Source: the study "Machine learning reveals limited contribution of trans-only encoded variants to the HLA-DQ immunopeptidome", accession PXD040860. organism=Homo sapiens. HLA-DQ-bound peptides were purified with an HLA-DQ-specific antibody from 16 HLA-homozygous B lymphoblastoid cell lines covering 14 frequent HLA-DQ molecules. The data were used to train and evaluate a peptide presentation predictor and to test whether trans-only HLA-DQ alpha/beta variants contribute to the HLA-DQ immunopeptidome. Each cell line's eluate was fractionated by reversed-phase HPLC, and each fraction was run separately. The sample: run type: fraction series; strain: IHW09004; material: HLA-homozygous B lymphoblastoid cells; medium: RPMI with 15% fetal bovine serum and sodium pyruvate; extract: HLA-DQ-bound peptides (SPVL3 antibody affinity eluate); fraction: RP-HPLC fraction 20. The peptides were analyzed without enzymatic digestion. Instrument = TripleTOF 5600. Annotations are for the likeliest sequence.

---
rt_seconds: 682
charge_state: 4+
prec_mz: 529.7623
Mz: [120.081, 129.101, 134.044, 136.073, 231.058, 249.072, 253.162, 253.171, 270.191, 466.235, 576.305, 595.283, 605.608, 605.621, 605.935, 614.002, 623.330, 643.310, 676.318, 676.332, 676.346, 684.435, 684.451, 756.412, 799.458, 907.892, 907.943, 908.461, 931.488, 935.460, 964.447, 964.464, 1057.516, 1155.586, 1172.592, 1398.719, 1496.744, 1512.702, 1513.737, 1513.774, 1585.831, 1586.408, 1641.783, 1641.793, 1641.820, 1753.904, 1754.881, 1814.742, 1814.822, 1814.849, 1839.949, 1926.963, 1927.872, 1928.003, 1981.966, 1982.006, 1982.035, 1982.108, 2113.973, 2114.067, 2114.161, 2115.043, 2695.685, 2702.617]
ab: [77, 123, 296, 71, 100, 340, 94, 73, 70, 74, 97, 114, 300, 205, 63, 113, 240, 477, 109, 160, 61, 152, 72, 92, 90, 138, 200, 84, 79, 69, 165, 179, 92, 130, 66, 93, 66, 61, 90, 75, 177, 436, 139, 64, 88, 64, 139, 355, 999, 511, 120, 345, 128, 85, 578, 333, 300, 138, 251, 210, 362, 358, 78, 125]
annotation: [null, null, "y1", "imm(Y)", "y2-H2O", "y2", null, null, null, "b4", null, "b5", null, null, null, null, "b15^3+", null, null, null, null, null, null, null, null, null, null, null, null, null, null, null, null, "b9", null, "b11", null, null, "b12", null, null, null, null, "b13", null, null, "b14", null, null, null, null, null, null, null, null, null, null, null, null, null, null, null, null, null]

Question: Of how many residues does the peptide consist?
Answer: Residues: 17.

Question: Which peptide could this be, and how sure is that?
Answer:
1. RPPDEQRLYKDDQLLDD (firm)